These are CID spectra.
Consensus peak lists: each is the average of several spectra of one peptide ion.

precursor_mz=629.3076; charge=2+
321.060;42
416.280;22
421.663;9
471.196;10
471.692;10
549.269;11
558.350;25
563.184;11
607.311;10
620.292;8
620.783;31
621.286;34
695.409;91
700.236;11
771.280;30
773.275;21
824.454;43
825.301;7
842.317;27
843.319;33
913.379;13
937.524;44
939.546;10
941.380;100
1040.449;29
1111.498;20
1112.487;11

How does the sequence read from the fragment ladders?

Neutral precursor mass: 1256.601 Da, from m/z 629.3076 at charge 2+.

y series read C-terminus first; origin at water plus a proton (19.018):
y? 416.280: +397.262 = a gap that this step does not resolve
y? 558.350: +142.070 = possibly A + A
y? 695.409: +137.059 = H
y? 824.454: +129.045 = E
y? 937.524: +113.070 = L/I
Last y ion to whole peptide (MH+): 320.08 = a gap that this step does not resolve

Series: b; read from: N-terminus; start: a proton (1.007):
b? 321.060: +320.053 = a gap that this step does not resolve
b? 563.184: +242.124 = maybe E + L/I, or K + N; order not shown
b? 700.236: +137.052 = H
b? 771.280: +71.044 = A
b? 842.317: +71.037 = A
b? 941.380: +99.063 = V
b? 1040.449: +99.069 = V
b? 1111.498: +71.049 = A
Gap from the last b ion to MH+ - H2O: 128.10 = K

That gives <320.053>LEHAAVVAK; these steps do not settle the rest. L stands for leucine or isoleucine, which have the same mass.

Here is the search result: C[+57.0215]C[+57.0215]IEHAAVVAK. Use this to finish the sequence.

C[+57.0215]C[+57.0215] weighs 320.061, for the gap of 320.053.
Total: 1256.601 Da calculated, 1256.601 Da from the precursor.

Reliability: almost certain, 99%
Peak labels:
321.060: b2
416.280: y4
421.663: b7++
471.196: b8++
471.692: b8++ iso1
558.350: y6
563.184: b4
620.292: prec-H2O++
620.783: prec-NH3++
621.286: prec-NH3++ iso1
695.409: y7
700.236: b5
771.280: b6
824.454: y8
842.317: b7
913.379: a8
937.524: y9
941.380: b8
1040.449: b9
1111.498: b10
1112.487: b10 iso1